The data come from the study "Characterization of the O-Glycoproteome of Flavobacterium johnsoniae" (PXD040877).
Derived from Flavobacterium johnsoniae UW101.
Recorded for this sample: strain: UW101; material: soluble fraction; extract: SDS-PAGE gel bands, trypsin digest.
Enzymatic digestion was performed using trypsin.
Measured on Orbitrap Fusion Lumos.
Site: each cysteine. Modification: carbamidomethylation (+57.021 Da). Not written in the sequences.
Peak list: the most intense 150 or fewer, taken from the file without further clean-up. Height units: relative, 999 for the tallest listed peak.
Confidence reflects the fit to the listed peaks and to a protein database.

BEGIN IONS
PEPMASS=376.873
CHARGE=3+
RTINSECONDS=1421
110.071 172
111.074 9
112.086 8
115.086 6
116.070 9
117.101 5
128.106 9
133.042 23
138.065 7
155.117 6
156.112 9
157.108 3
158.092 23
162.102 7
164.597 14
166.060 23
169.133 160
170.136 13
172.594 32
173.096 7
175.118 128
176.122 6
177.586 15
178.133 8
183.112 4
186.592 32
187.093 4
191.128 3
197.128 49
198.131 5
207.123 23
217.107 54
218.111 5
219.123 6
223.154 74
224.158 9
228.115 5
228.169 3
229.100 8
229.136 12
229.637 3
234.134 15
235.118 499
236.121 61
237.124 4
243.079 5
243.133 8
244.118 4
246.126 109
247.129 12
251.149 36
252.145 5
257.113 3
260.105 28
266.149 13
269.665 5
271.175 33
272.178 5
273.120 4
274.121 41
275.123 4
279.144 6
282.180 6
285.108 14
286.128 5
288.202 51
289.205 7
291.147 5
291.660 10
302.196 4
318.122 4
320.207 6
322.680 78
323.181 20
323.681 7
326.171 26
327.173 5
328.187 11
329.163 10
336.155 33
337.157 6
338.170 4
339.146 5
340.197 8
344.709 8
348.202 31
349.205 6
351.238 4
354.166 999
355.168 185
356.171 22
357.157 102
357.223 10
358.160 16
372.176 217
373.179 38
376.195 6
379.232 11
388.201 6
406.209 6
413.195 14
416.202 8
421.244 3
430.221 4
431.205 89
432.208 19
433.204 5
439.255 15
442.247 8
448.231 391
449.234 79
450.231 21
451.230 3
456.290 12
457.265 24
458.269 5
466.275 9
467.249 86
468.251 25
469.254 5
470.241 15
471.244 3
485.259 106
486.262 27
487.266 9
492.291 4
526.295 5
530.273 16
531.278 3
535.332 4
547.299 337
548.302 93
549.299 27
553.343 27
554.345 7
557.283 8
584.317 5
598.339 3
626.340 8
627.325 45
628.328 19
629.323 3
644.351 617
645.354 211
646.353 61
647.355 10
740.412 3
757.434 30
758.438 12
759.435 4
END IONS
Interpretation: HPHIPVCIR
Chance of being right: 0.99
Runners-up: -
Chemical formula: C50H81N17O11S
Calculated monoisotopic mass: 1127.6022 Da
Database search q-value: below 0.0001
Residues whose order the peaks leave open: H1-P2
Labelled peaks: 110.071 = imm H, 111.074 = imm H iso1, 112.086 = imm R-NH3, 133.042 = imm C(cam), 157.108 = y1-H2O, 158.092 = y1-NH3, 169.133 = int. PV-CO, 170.136 = int. PV-CO iso1, 175.118 = y1, 176.122 = y1 iso1, 177.586 = b3-H2O^2, 186.592 = b3^2, 187.093 = b3^2 iso1, 197.128 = int. PV, 198.131 = int. PV iso1, 207.123 = a2, 217.107 = b2-H2O, 218.111 = b2-H2O iso1, 223.154 = int. HI-CO, 224.158 = int. HI-CO iso1, 235.118 = b2, 236.121 = b2 iso1, 237.124 = b2 iso2, 243.133 = b4^2, 246.126 = int. CI-CO, 247.129 = int. CI-CO iso1, 251.149 = int. HI, 260.105 = int. VC, 271.175 = y2-NH3, 272.178 = y2-NH3 iso1, 274.121 = int. CI, 275.123 = int. CI iso1, 288.202 = y2, 289.205 = y2 iso1, 291.660 = b5^2, 322.680 = y5^2, 323.181 = y5^2 iso1, 323.681 = y5^2 iso2, 348.202 = int. PHI, 349.205 = int. PHI iso1, 354.166 = b3-H2O, 355.168 = b3-H2O iso1, 356.171 = b3-H2O iso2, 357.157 = int. PVC, 358.160 = int. PVC iso1, 372.176 = b3, 373.179 = b3 iso1, 430.221 = y3-H2O, 431.205 = y3-NH3, 432.208 = y3-NH3 iso1, 448.231 = y3, 449.234 = y3 iso1, 457.265 = a4, 458.269 = a4 iso1, 467.249 = b4-H2O, 468.251 = b4-H2O iso1, 469.254 = b4-H2O iso2, 470.241 = int. IPVC, 471.244 = int. IPVC iso1, 485.259 = b4, 486.262 = b4 iso1, 487.266 = b4 iso2, 530.273 = y4-NH3, 531.278 = y4-NH3 iso1, 547.299 = y4, 548.302 = y4 iso1, 627.325 = y5-NH3, 628.328 = y5-NH3 iso1, 644.351 = y5, 645.354 = y5 iso1, 646.353 = y5 iso2, 647.355 = y5 iso3, 740.412 = y6-NH3, 757.434 = y6, 758.438 = y6 iso1, 759.435 = y6 iso2